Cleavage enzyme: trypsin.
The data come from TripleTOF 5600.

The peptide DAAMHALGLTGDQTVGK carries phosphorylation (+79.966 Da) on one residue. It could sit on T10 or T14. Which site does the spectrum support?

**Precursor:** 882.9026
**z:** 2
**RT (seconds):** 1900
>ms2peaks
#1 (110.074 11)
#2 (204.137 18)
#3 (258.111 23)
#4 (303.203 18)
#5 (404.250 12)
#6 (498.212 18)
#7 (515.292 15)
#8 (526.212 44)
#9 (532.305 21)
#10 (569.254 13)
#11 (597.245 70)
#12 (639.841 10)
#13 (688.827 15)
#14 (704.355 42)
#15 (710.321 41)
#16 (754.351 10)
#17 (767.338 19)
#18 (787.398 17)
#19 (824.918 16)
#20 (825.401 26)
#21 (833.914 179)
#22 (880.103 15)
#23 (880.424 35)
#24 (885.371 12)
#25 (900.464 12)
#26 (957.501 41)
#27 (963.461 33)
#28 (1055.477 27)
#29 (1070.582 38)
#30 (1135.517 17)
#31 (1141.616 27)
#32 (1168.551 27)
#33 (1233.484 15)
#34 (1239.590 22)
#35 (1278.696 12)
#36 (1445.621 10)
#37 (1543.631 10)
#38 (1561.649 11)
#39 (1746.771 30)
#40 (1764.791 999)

The signal assigned to y5 at 532.305, y7 at 704.355 and b12 at 1233.484 is compatible with T10 and not with T14. The site is T10: DAAMHALGLT(+79.97)GDQTVGK.

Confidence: secure, 99%
Peaks accounted for:
110.074,H immonium
204.137,y2
258.111,b3
303.203,y3
404.250,y4
498.212,a5
515.292,y5-NH3
526.212,b5
532.305,y5
597.245,b6
639.841,y13-H3PO4^2
688.827,y13^2
704.355,y7
710.321,b7
754.351,y14^2
767.338,b8
787.398,y8-H3PO4
825.401,y16^2
833.914,p-H3PO4^2
880.424,b9
885.371,y8
900.464,y9-H3PO4
957.501,y10-H3PO4
963.461,b10-H3PO4
1055.477,y10
1070.582,y11-H3PO4
1135.517,b12-H3PO4
1141.616,y12-H3PO4
1168.551,y11
1233.484,b12
1239.590,y12
1278.696,y13-H3PO4
1543.631,b15-H2O
1561.649,b15
1764.791,p